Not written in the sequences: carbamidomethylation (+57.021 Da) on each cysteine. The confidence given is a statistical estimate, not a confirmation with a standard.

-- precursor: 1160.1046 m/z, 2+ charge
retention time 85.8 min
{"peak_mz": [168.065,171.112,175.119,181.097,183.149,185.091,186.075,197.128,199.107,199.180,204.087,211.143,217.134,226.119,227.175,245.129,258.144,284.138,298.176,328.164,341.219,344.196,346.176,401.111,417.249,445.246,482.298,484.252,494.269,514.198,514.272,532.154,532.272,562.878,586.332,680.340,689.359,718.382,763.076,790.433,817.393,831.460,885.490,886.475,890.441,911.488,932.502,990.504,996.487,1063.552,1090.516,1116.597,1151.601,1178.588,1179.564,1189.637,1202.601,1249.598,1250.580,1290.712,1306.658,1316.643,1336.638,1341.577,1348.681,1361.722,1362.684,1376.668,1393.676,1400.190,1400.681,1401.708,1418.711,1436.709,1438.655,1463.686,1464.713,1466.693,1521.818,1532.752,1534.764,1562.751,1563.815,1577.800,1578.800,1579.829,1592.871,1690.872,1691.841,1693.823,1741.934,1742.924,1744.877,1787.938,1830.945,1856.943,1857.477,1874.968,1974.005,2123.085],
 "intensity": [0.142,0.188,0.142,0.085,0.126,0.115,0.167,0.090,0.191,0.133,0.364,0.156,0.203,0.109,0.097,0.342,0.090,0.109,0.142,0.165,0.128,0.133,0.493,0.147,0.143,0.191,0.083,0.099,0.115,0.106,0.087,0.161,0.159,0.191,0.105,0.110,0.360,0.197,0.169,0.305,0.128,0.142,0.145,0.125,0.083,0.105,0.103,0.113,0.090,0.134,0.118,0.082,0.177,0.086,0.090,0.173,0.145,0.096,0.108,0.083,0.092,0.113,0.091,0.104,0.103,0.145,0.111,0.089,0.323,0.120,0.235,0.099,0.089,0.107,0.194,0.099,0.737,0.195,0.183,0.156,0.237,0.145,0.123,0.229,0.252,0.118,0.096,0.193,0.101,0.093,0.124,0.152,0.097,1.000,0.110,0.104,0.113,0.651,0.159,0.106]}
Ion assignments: 175.119 -> y1, 718.382 -> y7, 831.460 -> y8, 932.502 -> y9, 1063.552 -> y10, 1178.588 -> y11, 1306.658 -> y12, 1393.676 -> y13, 1464.713 -> y14, 1577.800 -> y15, 1690.872 -> y16, 1787.938 -> y17, 1874.968 -> y18, 1974.005 -> y19, 199.107 -> b2, 346.176 -> b3, 445.246 -> b4, 532.272 -> b5, 245.129 -> y2-NH3, 1376.668 -> y13-NH3, 1856.943 -> y18-H2O, 181.097 -> b2-H2O, 328.164 -> b3-H2O, 514.272 -> b5-H2O, 171.112 -> a2, 417.249 -> a4, 1151.601 -> prec-NH3++, 258.144 -> internal-IGS, 298.176 -> internal-SPL, 344.196 -> internal-PFV, 482.298 -> internal-PLLAS, 1578.800 -> y15 M+1
Peptide call: TPFVSPLLASQS[Formyl]MTIGTQIGSR
Match probability: 90%
Calculated mass: 2318.1940 Da | Bonds covered: 15 of 21 | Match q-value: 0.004 | Neutral mass: 2318.195 Da | Residues the ladder does not order: T1-P2, G16-S21

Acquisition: Sampled organism(s): Ovis aries. Sample details: strain: hair sheep. Proteolysis was carried out with trypsin. MS/MS acquired on Q Exactive Plus.